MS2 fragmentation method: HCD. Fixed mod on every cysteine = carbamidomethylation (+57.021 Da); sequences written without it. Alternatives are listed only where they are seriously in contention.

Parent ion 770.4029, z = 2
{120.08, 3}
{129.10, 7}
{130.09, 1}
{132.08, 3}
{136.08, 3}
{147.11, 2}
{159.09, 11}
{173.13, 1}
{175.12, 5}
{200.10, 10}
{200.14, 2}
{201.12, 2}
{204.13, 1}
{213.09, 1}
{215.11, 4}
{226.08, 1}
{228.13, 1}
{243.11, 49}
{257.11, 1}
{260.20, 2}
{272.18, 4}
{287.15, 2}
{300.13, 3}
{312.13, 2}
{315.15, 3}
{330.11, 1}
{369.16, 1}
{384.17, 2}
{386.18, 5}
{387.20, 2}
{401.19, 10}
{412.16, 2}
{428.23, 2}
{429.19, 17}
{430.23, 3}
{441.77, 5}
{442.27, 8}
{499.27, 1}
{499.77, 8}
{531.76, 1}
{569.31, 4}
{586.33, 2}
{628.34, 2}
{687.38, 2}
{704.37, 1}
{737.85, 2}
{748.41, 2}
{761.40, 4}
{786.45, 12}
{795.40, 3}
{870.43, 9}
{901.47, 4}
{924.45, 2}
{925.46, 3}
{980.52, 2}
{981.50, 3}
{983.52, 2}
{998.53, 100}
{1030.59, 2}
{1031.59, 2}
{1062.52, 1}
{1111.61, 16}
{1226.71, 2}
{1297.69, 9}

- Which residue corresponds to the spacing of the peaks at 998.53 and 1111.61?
  The observed gap, 113.08, agrees with the residue mass of leucine or isoleucine (L/I), 113.08.

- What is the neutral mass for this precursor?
  Neutral mass: 1538.791 Da; formula: (m/z − 1.00728) × 2.

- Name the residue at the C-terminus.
  K, lysine.

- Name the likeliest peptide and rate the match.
  (carb)-AQWLPDVTRPEGK
P(correct): 99%

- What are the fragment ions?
  y1-H2O (129.10), y1-NH3 (130.09), y1 (147.11), imm. W (159.09), VT-CO internal (173.13), VT internal (201.12), y2 (204.13), PD internal (213.09), a2 (215.11), b2-NH3 (226.08), b2 (243.11), QW-CO internal (287.15), QW internal (315.15), a3 (401.19), b3-NH3 (412.16), QWL internal (428.23), b3 (429.19), y4 (430.23), y9++ (499.77), y5-NH3 (569.31), y5 (586.33), y6 (687.38), y12-H2O++ (704.37), parent-H2O++ (761.40), y7 (786.45), y8 (901.47), y9-H2O (980.52), y9-NH3 (981.50), y9 (998.53), y10 (1111.61), y11 (1297.69)